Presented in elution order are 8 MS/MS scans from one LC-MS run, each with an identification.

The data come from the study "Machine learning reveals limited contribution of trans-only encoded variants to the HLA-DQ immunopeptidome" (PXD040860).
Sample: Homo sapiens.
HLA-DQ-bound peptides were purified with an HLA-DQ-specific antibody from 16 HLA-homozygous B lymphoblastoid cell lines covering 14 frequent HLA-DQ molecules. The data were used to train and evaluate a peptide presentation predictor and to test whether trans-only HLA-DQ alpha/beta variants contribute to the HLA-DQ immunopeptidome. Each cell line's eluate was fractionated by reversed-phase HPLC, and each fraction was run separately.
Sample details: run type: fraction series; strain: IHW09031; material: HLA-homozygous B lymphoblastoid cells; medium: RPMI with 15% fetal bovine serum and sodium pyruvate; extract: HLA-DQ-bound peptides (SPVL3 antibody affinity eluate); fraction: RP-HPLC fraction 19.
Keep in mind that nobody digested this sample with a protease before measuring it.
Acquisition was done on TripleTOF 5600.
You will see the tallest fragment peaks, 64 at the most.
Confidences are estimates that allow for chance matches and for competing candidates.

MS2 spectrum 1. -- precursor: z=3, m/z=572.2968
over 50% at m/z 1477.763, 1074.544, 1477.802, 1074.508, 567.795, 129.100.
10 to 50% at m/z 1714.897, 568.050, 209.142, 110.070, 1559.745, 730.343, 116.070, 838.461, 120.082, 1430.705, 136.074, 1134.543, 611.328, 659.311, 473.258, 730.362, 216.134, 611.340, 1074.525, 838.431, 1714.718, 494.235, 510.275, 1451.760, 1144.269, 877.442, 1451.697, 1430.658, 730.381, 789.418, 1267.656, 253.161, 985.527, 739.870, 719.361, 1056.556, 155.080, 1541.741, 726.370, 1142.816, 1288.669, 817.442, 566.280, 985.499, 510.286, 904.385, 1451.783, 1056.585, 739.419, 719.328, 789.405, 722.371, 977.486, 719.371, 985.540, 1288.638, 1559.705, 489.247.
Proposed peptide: HVSTYAAFVQTHRPT (very high, 99%)
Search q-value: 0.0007
Taxon: Homo sapiens
Order not fixed by the main ion series: S3-A6, V9-Q10, H12-T15
Fragment ions: {"immonium H": 110.070, "immonium F": 120.082, "immonium Y": 136.074, "a2": 209.142, "y4": 510.275, "prec-H2O+++": 566.280, "y5": 611.328, "b6": 659.311, "y6-NH3": 722.371, "b7": 730.343, "y13++": 739.870, "y14++": 789.405, "y7": 838.461, "b8": 877.442, "y8": 985.527, "y9": 1056.556}

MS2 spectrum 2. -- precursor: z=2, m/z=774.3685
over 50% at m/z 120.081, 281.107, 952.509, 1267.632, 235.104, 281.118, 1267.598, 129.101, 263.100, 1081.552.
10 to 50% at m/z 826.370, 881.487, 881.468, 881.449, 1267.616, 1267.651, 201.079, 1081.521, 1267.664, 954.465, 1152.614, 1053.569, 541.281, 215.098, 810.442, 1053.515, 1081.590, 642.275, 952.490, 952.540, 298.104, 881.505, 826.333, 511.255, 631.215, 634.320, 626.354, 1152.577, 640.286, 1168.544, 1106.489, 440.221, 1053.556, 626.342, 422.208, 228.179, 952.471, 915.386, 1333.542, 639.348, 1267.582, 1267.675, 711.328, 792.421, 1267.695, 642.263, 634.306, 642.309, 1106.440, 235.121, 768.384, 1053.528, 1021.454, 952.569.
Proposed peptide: VDVKPSPSAAEADFD (very high, 99%)
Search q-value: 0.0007
Taxon: Homo sapiens
Order not fixed by the main ion series: V1-D2, V3-K4, P5-S6, P7-S8, F14-D15
Fragment ions: {"immonium F": 120.081, "b2": 215.098, "y2-H2O": 263.100, "y2": 281.118, "PSPSAA internal": 511.255, "b11++": 541.281, "b6": 626.354, "b13++": 634.306, "b8-H2O": 792.421, "b8": 810.442, "b9": 881.468, "b10": 952.509, "a11": 1053.556, "b11": 1081.552, "y11": 1106.440, "b12": 1152.577, "b13": 1267.616}

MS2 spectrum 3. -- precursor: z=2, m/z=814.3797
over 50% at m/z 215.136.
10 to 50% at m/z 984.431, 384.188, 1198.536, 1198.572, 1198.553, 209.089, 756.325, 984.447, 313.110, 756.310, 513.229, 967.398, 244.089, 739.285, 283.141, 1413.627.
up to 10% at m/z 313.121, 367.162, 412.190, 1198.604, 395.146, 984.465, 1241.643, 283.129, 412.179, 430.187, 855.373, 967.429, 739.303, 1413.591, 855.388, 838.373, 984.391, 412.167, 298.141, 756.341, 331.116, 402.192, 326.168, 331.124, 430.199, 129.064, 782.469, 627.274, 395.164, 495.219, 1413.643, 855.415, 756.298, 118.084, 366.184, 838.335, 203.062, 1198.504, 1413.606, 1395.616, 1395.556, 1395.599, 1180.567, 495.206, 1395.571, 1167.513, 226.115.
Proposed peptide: GADSVPANTENEVEPV (high, 90%)
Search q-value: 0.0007
Taxon: Homo sapiens
Order not fixed by the main ion series: G1-A2, P6-E14
Fragment ions: {"y1": 118.084, "b2": 129.064, "y2": 215.136, "b3": 244.089, "PAN internal": 283.141, "b4-H2O": 313.110, "y3-H2O": 326.168, "b4": 331.124, "PANT internal": 384.188, "a5": 402.192, "b5-H2O": 412.179, "b5": 430.199, "PANTE internal": 513.229, "PANTEN internal": 627.274, "b12-H2O": 1167.513, "y11-H2O": 1180.567, "y11": 1198.553, "b14-H2O": 1395.599, "b14": 1413.606}

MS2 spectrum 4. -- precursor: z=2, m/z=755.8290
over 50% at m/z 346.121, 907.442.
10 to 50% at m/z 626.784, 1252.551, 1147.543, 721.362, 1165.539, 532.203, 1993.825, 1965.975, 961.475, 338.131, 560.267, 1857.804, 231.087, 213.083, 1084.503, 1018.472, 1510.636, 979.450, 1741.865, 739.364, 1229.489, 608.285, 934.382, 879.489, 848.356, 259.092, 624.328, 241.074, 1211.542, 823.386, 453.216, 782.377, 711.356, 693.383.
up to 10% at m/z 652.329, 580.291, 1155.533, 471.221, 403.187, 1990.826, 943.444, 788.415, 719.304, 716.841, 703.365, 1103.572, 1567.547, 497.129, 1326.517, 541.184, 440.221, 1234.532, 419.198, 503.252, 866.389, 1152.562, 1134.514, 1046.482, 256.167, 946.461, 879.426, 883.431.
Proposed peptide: EEPASSGAHIWPDD (very high, 99%)
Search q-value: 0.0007
Taxon: Homo sapiens
Order not fixed by the main ion series: S5-A8, P12-D14
Fragment ions: {"PD internal": 213.083, "b2-H2O": 241.074, "b2": 259.092, "b3-H2O": 338.131, "y3": 346.121, "PASSGA internal": 471.221, "y4": 532.203, "y12++": 626.784, "y6": 782.377, "b9-H2O": 848.356, "b9": 866.389, "b10-H2O": 961.475, "b10": 979.450, "y10": 1084.503, "b11-H2O": 1147.543, "y11": 1155.533, "b11": 1165.539, "y12-H2O": 1234.532, "y12": 1252.551, "prec": 1510.636}

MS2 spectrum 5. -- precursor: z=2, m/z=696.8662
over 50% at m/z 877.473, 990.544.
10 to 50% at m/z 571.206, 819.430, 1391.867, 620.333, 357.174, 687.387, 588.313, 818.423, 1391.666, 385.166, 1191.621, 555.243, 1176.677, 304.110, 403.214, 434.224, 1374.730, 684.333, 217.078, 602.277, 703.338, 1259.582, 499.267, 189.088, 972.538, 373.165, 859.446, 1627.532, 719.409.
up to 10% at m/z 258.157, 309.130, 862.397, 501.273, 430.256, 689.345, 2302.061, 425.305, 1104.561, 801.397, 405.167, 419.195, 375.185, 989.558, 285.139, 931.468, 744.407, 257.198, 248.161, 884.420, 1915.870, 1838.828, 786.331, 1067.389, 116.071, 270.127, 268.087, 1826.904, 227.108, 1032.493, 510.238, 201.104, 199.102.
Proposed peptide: TDSVLGTVSVADTK (very high, 99%)
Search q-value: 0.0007
Taxon: Homo sapiens
Order not fixed by the main ion series: T1-D2, G6-T7, S9-V10, A11-D12, T13-K14
Fragment ions: {"a2": 189.088, "b2": 217.078, "y2": 248.161, "b3": 304.110, "b4-H2O": 385.166, "y4": 434.224, "y6": 620.333, "y7": 719.409, "y9-H2O": 859.446, "y9": 877.473, "y10-H2O": 972.538, "y10": 990.544, "y12": 1176.677}

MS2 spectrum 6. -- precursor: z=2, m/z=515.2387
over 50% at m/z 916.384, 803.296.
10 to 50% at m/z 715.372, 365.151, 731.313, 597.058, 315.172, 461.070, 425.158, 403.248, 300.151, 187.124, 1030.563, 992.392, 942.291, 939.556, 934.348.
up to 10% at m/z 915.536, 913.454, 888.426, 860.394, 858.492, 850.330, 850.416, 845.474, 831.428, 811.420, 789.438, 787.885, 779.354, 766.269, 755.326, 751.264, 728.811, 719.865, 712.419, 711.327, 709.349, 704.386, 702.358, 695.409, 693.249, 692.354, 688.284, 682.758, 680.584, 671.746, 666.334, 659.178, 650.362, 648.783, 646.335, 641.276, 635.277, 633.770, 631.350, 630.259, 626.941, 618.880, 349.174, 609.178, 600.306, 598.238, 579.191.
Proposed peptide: LTSPGGSPGGCP (high, 90%)
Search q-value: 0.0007
Taxon: Homo sapiens
Order not fixed by the main ion series: T2-S7, P8-G10, C11-P12
Fragment ions: {"b7": 600.306, "b10": 811.420, "y11": 916.384}

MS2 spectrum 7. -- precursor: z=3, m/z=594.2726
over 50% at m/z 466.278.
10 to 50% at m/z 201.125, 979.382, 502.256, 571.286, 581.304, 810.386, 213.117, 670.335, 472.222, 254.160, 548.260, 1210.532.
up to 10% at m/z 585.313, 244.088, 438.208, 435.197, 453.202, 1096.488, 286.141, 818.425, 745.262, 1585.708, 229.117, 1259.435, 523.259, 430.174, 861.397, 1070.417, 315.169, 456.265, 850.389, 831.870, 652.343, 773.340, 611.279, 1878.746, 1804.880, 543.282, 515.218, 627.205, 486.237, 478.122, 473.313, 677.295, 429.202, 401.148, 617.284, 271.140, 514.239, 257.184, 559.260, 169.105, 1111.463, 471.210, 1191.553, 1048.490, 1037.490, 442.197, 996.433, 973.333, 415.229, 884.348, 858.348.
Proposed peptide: DLGDAVVDGENDDPRPP (very high, 99%)
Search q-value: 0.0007
Taxon: Homo sapiens
Order not fixed by the main ion series: D1-L2, D4-V6, G9-E10, N11-D12, P14-R15
Fragment ions: {"a2": 201.125, "y2": 213.117, "b2": 229.117, "EN internal": 244.088, "PR internal": 254.160, "b3": 286.141, "y4": 466.278, "a6": 543.282, "b6": 571.286, "y5": 581.304, "b7-H2O": 652.343, "b7": 670.335, "y7": 810.386, "y9-NH3": 979.382, "y9": 996.433, "y10": 1111.463, "y11": 1210.532}

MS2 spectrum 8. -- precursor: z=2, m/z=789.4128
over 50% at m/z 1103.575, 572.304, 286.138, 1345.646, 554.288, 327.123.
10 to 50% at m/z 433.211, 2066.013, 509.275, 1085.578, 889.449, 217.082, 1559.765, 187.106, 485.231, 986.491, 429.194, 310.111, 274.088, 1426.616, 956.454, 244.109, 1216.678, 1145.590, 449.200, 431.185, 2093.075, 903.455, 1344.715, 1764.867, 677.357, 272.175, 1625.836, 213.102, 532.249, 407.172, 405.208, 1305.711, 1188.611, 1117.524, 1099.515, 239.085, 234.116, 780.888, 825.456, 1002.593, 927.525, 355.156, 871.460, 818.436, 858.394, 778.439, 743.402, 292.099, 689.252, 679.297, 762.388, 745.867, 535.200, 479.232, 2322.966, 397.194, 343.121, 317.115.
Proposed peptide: DVAFVKDQTVIQNT (high, 90%)
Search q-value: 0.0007
Taxon: Bos taurus
Order not fixed by the main ion series: D1-A3, V5-Q8, T9-V10, N13-T14
Fragment ions: {"a2": 187.106, "y2-NH3": 217.082, "y2": 234.116, "b3": 286.138, "a4": 405.208, "b4": 433.211, "prec-NH3++": 780.888, "b8": 903.455, "b9-H2O": 986.491, "b10-H2O": 1085.578, "b10": 1103.575, "y10": 1145.590, "b11": 1216.678, "b12": 1344.715}